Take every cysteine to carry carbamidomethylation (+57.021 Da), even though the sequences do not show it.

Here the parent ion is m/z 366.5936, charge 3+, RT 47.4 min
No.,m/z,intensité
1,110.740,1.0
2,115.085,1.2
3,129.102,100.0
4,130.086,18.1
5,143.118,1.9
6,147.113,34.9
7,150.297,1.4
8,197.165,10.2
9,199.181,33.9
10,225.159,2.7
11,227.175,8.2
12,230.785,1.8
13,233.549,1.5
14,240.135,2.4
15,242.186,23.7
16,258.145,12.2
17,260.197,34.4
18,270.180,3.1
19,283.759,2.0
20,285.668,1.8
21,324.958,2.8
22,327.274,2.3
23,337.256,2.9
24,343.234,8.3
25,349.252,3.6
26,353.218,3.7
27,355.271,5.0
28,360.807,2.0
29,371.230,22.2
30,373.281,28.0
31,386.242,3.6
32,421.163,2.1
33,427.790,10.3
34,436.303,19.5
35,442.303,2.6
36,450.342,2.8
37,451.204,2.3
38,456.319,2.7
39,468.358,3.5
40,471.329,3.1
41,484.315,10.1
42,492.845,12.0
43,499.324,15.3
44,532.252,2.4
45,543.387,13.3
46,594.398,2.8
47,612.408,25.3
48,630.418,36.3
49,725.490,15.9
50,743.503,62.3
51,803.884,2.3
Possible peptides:
1. LLKISGIILK, very strong, 99%
Modified residues: none
Backbone bonds with an ion: 9 of 9
Source protein: Fanconi anemia group D2 protein (FANCD2, Q9BXW9)
Taxon: Homo sapiens
Observed mass: 1096.759 Da
Order not shown by the fragments: none
Labelled peaks: 147.113 [y1] | 260.197 [y2] | 373.281 [y3] | 543.387 [y5] | 630.418 [y6] | 743.503 [y7] | 436.303 [y8++] | 492.845 [y9++] | 227.175 [b2] | 355.271 [b3] | 468.358 [b4] | 612.408 [b6] | 725.490 [b7] | 129.102 [y1-H2O] | 130.086 [y1-NH3] | 242.186 [y2-H2O] | 427.790 [y8-NH3++] | 337.256 [b3-H2O] | 450.342 [b4-H2O] | 594.398 [b6-H2O] | 199.181 [a2] | 327.274 [a3] | 240.135 [int ISG-H2O] | 258.145 [int ISG] | 371.230 [int ISGI] | 386.242 [int KISG] | 442.303 [int LKIS]

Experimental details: The sample was sourced from Homo sapiens. The digesting enzyme was trypsin. The spectra were recorded with HCD fragmentation.